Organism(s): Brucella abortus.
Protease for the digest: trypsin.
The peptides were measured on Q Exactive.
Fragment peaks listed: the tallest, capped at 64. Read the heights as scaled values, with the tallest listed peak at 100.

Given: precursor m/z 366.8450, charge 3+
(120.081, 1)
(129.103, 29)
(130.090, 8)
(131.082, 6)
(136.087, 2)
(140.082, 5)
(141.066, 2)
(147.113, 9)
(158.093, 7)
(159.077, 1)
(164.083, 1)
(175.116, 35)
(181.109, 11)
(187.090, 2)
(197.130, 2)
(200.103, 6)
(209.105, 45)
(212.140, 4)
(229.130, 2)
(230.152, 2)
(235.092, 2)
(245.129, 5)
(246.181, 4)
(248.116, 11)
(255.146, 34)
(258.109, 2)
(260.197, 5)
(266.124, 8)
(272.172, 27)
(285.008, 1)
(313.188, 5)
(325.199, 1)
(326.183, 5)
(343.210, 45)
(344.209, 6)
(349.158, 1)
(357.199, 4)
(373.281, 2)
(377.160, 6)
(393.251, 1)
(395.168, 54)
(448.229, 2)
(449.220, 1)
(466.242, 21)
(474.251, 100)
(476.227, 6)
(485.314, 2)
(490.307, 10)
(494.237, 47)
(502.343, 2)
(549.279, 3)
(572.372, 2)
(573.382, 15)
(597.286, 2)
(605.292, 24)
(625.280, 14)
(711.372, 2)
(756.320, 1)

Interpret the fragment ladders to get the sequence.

Converting the precursor at m/z 366.8450 (3+) to neutral mass gives 1097.513 Da.

y fragments, read from the C-terminus, starting with one water and one proton (19.018):
y2 272.172: +253.154 = tentatively P + R, order unknown
y3 343.210: +71.038 = A
y4 474.251: +131.041 = M
y5 605.292: +131.041 = M
MH+ minus the last y ion: 493.23 = a gap that this step does not resolve

b ladder (N-terminus first), start = proton (1.007):
b2 209.105: +208.098 = tentatively A + H, order unknown
b3 266.124: +57.019 = G
b4 395.168: +129.044 = E
b5 494.237: +99.069 = V
b6 625.280: +131.043 = M
b7 756.320: +131.040 = M
Mass difference, last b ion to MH+ minus H2O: 324.19 = a gap that this step does not resolve

Reading, N- to C-terminus: <gap 208.098>GEVMMA<gap 253.154> (unresolved stretches are given as masses).

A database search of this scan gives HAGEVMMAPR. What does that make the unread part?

The gap of 208.098 is HA, calculated 208.096.
The gap of 253.154 is PR, calculated 253.154.
Peptide mass: 1097.511 Da (calculated).

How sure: near certain, 99%
Peak labels: 158.093 -> y1-NH3, 181.109 -> a2, 209.105 -> b2, 248.116 -> b3-H2O, 255.146 -> y2-NH3, 258.109 -> int(AGE), 266.124 -> b3, 272.172 -> y2, 325.199 -> y3-H2O, 326.183 -> y3-NH3, 343.210 -> y3, 377.160 -> b4-H2O, 395.168 -> b4, 466.242 -> a5, 474.251 -> y4, 476.227 -> b5-H2O, 494.237 -> b5, 597.286 -> a6, 605.292 -> y5, 625.280 -> b6, 756.320 -> b7